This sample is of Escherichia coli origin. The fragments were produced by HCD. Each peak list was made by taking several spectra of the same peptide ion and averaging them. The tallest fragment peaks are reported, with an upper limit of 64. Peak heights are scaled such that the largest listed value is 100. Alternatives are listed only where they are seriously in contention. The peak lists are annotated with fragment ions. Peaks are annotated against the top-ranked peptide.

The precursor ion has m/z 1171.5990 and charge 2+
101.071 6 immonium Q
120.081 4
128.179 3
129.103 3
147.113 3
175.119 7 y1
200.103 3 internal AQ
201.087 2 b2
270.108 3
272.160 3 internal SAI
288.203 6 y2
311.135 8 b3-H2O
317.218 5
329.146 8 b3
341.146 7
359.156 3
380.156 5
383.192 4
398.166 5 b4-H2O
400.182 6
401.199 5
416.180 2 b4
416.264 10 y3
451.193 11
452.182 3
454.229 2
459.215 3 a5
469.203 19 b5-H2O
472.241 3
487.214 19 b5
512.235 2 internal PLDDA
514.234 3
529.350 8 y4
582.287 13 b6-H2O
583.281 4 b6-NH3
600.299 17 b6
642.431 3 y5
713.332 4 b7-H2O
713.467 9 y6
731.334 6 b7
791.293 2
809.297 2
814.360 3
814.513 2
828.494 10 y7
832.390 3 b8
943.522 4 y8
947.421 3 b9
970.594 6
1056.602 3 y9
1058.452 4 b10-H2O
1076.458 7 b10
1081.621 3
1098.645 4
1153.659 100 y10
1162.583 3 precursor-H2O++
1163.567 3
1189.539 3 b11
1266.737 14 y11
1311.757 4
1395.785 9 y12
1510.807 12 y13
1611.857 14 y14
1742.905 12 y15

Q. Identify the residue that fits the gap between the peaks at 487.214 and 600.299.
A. A gap of 113.085 fits leucine or isoleucine (L/I), residue mass 113.084.

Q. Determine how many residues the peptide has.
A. The peptide is 21 residues long.

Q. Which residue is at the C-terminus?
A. Arginine, written R.

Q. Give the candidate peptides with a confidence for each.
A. EAQSAIMTDEIPLDDALLQLR (prob. 0.99)

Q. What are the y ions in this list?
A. y1, y2, y3, y4, y5, y6, y7, y8, y9, y10, y11, y12, y13, y14 and y15.

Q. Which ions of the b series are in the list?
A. b2, b3, b4, b5, b6, b7, b8, b9, b10 and b11.

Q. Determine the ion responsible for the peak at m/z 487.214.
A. Ion b5 is the peak at m/z 487.214: the first 5 residues (EAQSA), charge 1+.

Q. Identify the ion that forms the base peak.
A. For m/z 1153.659, the assignment is y10: the last 10 residues (PLDDALLQLR), charge 1+.